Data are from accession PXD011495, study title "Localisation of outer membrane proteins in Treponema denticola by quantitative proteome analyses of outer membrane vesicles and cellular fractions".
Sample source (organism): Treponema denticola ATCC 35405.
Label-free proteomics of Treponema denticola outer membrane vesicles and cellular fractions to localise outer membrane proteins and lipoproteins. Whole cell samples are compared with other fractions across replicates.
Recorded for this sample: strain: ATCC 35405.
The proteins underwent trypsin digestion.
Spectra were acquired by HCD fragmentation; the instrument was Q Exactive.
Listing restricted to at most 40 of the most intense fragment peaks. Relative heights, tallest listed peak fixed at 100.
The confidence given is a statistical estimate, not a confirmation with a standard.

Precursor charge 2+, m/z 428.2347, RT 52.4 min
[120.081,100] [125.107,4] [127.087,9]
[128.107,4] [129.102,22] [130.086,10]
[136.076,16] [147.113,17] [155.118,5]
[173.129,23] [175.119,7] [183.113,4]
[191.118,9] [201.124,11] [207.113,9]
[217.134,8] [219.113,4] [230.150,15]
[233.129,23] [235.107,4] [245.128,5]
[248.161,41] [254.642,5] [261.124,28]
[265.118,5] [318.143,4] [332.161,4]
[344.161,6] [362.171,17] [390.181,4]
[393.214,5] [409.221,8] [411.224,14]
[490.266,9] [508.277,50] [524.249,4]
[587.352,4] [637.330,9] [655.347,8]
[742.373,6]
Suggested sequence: LSFPYTK, probability 0.99
Modified residues: none | Calculated mass: 854.4538 Da | Error: +1.2 ppm | Share of listed intensity explained: 88% | Protein's organism: Treponema denticola | Measured neutral mass: 854.455 Da | Residues whose order the peaks leave open: none
Peaks accounted for: 120.081 (imm. F) | 508.277 (y(4)) | 248.161 (y(2)) | 261.124 (int(PY)) | 233.129 (int(PY-CO)) | 173.129 (a(2)) | 129.102 (y(1)-H2O) | 147.113 (y(1)) | 362.171 (int(PYT)) | 136.076 (imm. Y) | 230.150 (y(2)-H2O) | 411.224 (y(3)) | 201.124 (b(2)) | 130.086 (y(1)-NH3) | 637.330 (y(5)-H2O) | 490.266 (y(4)-H2O) | 207.113 (int(SF-CO)) | 655.347 (y(5)) | 217.134 (int(FP-CO)) | 742.373 (y(6)) | 344.161 (int(PYT-H2O)) | 245.128 (int(FP)) | 393.214 (y(3)-H2O) | 265.118 (int(YT)) | 254.642 (y(4)++) | 183.113 (b(2)-H2O) | 235.107 (int(SF)) | 332.161 (int(SFP))